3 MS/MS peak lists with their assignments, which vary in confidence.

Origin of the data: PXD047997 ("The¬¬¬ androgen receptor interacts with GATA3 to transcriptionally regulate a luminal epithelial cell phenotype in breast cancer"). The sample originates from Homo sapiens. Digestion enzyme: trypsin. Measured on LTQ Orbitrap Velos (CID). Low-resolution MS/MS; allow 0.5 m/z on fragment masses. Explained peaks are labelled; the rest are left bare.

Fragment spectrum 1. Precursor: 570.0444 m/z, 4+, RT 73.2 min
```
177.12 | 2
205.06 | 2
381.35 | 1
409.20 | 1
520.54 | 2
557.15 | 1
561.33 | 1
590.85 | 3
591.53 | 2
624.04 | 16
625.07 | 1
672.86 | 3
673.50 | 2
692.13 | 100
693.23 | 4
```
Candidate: unidentified

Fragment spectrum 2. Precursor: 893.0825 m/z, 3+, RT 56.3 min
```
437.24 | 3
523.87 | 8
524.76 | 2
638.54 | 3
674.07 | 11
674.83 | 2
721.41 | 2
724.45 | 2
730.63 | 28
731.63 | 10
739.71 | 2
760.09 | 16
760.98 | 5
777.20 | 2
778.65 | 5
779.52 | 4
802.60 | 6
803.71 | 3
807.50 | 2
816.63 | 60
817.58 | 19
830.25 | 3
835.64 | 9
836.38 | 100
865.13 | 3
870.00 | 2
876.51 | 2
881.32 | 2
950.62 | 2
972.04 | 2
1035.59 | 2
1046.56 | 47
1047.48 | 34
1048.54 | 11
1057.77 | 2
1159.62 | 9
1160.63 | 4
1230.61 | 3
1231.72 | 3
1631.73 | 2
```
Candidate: no confident match

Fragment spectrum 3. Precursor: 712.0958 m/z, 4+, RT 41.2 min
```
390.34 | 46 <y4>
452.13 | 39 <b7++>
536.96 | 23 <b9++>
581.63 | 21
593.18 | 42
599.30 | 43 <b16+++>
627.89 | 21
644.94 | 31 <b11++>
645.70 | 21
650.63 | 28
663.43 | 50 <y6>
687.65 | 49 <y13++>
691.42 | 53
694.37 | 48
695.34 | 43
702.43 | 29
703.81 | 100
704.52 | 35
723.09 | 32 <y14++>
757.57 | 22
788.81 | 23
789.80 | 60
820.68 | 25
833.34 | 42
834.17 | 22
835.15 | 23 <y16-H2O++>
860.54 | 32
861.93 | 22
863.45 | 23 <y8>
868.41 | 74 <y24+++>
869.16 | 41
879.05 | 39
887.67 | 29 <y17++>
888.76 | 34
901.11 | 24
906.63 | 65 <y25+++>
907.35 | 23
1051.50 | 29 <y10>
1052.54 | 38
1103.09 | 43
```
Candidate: KN[Deamidated]NRQPYAVSELAGHQTSAESWGTGR
ID confidence: very low, 35%
Not ruled out: KNN[Deamidated]RQPYAVSELAGHQTSAESWGTGR (very low, 35%); KNNRQ[Deamidated]PYAVSELAGHQTSAESWGTGR (very low, 20%)